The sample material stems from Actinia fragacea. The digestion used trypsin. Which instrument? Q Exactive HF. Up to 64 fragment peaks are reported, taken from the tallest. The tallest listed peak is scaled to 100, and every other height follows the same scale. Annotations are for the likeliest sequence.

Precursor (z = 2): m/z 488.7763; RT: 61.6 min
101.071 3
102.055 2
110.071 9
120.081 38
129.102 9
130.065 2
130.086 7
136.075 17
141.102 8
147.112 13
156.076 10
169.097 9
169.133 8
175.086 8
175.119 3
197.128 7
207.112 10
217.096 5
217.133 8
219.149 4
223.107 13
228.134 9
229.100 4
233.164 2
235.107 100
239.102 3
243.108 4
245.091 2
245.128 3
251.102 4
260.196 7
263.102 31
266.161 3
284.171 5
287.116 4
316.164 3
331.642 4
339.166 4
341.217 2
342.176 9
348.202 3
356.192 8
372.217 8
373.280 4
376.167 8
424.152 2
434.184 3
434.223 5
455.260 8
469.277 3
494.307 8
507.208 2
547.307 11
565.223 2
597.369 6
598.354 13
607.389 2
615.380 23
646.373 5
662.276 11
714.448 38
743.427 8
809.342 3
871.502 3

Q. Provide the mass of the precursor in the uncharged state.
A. 975.538 Da [(m/z − 1.00728) × 2].

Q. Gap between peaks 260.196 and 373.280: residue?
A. A difference of 113.084 is observed; it matches leucine or isoleucine (L/I), residue mass 113.084.

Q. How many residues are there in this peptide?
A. Length: 8 residues.

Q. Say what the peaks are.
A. y1 +K (147.112); y2 +L (260.196); y3 +L (373.280); y5 +QN (615.380); y6 +V (714.448); b2 +DF (263.102); y1-H2O (129.102); y1-NH3 (130.086); y5-NH3 (598.354); b2-H2O (245.091); a2 (235.107); internal VQ (228.134); internal QN (243.108); internal NLL (341.217); internal VQN (342.176); internal QNL (356.192); internal VQNL (455.260); internal QNLL (469.277); Imm-Q (101.071); Imm-F (120.081)

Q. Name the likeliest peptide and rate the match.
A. DFVQNLLK
ID confidence: 99%

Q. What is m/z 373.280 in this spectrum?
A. Ion: y3. m/z: 373.280. Corresponds to the last 3 residues (LLK), charge 1+.

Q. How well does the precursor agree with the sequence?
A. Expected m/z 488.7767; deviation -0.9 ppm.

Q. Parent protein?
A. arginine--tRNA ligase (LOC116289578, A0A6P8HB84, Actinia tenebrosa), residues 232 to 239.